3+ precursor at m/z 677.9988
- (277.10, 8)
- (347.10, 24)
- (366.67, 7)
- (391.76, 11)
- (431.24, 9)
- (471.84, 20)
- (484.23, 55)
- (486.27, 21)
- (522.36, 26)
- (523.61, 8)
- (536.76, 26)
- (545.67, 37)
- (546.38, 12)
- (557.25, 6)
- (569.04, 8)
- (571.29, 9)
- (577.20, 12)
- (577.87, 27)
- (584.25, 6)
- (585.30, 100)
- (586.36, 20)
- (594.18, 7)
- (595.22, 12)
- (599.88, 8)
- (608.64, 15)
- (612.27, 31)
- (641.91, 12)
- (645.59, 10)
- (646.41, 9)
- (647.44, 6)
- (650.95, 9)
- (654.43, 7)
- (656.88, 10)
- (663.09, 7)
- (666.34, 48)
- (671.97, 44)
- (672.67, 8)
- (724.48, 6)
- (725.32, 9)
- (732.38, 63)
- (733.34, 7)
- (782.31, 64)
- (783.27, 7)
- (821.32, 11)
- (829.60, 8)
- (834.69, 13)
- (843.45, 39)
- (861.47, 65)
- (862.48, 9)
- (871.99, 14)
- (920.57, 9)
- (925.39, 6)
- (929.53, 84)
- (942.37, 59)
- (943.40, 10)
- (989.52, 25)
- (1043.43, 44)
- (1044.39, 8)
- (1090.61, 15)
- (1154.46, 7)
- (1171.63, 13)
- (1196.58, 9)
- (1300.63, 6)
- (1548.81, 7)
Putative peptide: [TMT6plex]-AANVFEQTC[Carbamidomethyl]GLQHGDR [almost certain]
Modified residues: a TMT 6/10/11-plex tag on the N-terminus and carbamidomethylation on C9
Calculated mass: 2030.9795 Da
Error: -2.4 ppm
Cleavages seen: 13 of 15
Order taken from the database: A1-N3
Labelled peaks: {"y3": 347.10, "y4": 484.23, "y5": 612.27, "y6": 725.32, "y7": 782.31, "y7^2": 391.76, "y8": 942.37, "y8^2": 471.84, "y9": 1043.43, "y9^2": 522.36, "y10": 1171.63, "y11": 1300.63, "y11^2": 650.95, "y12^2": 724.48, "b3": 486.27, "b4": 585.30, "b5": 732.38, "b5^2": 366.67, "b6": 861.47, "b6^2": 431.24, "b7": 989.52, "b8": 1090.61, "b8^2": 545.67, "b10^2": 654.43, "b12": 1548.81, "b14^2": 871.99, "b15^2": 929.53, "y5-H2O": 594.18, "y5-NH3": 595.22, "y8-NH3": 925.39, "y10-NH3": 1154.46, "y10-H2O^2": 577.20, "y11-H2O^2": 641.91, "b8-H2O^2": 536.76, "b15-H2O^2": 920.57, "a4": 557.25, "b13^2 or b6-H2O": 843.45, "p-H2O^3": 671.97, "b5 isotope": 733.34, "y7 isotope": 783.27, "b6 isotope": 862.48, "y8 isotope": 943.40, "y9 isotope": 1044.39}

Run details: The sample comes from Rattus norvegicus. Sample details: strain: Han Wistar (RjHan:WI); time: 12 weeks on diet; diet: CDAA and CSAA animals mixed in one TMT plex. The digesting enzyme was trypsin. Spectra were acquired by CID fragmentation; the instrument was Orbitrap Fusion Lumos. Low-resolution MS/MS; allow 0.5 m/z on fragment masses.